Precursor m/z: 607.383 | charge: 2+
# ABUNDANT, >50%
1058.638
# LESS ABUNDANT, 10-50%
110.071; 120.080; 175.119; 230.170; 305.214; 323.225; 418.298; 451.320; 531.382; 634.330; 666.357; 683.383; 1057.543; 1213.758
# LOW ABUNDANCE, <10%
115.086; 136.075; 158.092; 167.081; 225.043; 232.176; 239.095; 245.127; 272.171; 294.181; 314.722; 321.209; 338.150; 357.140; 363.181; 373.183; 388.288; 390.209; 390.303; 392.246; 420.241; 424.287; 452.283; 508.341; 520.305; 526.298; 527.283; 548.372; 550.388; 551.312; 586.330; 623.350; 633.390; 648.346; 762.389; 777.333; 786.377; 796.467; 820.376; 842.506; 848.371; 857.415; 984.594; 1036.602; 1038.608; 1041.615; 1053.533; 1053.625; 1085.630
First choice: [TMTpro]-LLPPVGTGR (prob. 0.99)
From protein: Uridine-cytidine kinase-like 1 (Uckl1, Q91YL3)
Location: 47-55
Precursor neutral mass: 1212.751 Da
Labelled peaks:
m/z 158.092: y_1-NH3
m/z 175.119: y_1
m/z 294.181: int PPV
m/z 305.214: whole tag
m/z 373.183: y_4-NH3
m/z 390.209: y_4
m/z 390.303: a_1
m/z 418.298: b_1
m/z 531.382: b_2
m/z 586.330: y_6
m/z 666.357: y_7-NH3
m/z 683.383: y_7
m/z 796.467: y_8
m/z 1213.758: p

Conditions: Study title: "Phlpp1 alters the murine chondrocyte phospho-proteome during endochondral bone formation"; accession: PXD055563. Source organism: Mus musculus. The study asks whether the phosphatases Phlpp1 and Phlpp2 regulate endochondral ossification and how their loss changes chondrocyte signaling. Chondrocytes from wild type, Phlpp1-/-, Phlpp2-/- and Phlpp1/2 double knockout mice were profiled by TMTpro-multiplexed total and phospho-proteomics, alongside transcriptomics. The sample: material: chondrocytes; extract: total protein (unenriched); fraction: 05. Proteins were subjected to digestion with trypsin. MS/MS acquired on Orbitrap Fusion Lumos.